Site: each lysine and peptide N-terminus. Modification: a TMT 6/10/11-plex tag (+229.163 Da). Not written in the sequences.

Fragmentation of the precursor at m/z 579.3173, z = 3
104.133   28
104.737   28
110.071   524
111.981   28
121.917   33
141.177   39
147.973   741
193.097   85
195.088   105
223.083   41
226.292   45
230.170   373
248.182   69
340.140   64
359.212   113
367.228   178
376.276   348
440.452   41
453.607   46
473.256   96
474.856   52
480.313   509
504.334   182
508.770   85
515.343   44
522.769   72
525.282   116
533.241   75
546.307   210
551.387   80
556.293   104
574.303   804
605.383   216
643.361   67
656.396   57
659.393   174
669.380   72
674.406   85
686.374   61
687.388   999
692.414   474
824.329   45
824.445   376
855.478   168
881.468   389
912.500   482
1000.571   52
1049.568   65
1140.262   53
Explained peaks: 376.276 = y1, 504.334 = y2, 605.383 = y3, 692.414 = y4, 855.478 = y5, 912.500 = y6, 525.282 = y7^2, 359.212 = b1, 473.256 = b2, 574.303 = b3, 687.388 = b4, 824.445 = b5, 881.468 = b6, 522.769 = b7^2, 674.406 = y4-H2O, 556.293 = b3-H2O, 669.380 = b4-H2O, 546.307 = a3, 659.393 = a4, 195.088 = internal HG, 110.071 = immonium H, 230.170 = cleaved tag
Likeliest peptide: ENTLHGYSTQK, 99%
Modified residues: only the fixed ones; Formula: C70[13C]8H124N18[15N]2O24; Monoisotopic mass: 1734.9306 Da; Mass error: -0.3 ppm; Explained intensity: 71%; Bond coverage: 10 of 10; Measured neutral mass: 1734.930 Da; Order not fixed by the main ion series: none

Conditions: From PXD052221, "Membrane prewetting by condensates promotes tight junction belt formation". The sample was obtained from Canis lupus familiaris. Sample details: strain: MDCK-II. The enzyme used for digestion was trypsin. The experiment used Orbitrap Fusion Lumos as its mass spectrometer.